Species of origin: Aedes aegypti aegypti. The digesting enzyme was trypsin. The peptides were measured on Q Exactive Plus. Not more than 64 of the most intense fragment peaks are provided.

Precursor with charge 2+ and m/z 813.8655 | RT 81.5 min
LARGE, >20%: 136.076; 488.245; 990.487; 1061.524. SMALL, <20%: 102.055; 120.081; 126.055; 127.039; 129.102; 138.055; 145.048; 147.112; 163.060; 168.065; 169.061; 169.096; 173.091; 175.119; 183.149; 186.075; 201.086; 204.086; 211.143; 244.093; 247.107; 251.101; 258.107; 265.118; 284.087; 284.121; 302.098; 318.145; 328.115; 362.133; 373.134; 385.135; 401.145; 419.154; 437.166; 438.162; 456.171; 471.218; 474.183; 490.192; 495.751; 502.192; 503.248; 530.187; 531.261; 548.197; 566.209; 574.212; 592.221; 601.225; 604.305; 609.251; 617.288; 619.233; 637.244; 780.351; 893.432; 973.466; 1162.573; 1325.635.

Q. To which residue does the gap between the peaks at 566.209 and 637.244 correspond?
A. The difference is 71.035, which corresponds to alanine (A), residue mass 71.037.

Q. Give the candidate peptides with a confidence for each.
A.
- EGDYTAPIYEPSER | 0.99

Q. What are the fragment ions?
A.
- y1+, 175.119
- y4+, 488.245
- y5+, 617.288
- y6+, 780.351
- y7+, 893.432
- y8+, 990.487
- y8++, 495.751
- y9+, 1061.524
- y9++, 531.261
- y10+, 1162.573
- y11+, 1325.635
- b3+, 302.098
- b5+, 566.209
- b6+, 637.244
- y4-NH3+, 471.218
- y8-NH3+, 973.466
- b2-H2O+, 169.061
- b3-H2O+, 284.087
- b5-H2O+, 548.197
- b6-H2O+, 619.233
- a1+, 102.055
- a6+, 609.251
- internal AP, 169.096
- internal TA, 173.091
- internal PI-CO, 183.149
- internal PI, 211.143
- internal YT-H2O, 247.107
- internal YT, 265.118
- internal GDYT, 437.166
- internal PIYE, 503.248
- Imm-Y, 136.076

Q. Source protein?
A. Bacteria-responsive protein 1 (A0A1S4F0I0), residues 258 to 271; it is shared, with other genes numbering 2.

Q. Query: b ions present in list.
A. b3, b5 and b6.

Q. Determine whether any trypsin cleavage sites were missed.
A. No missed sites.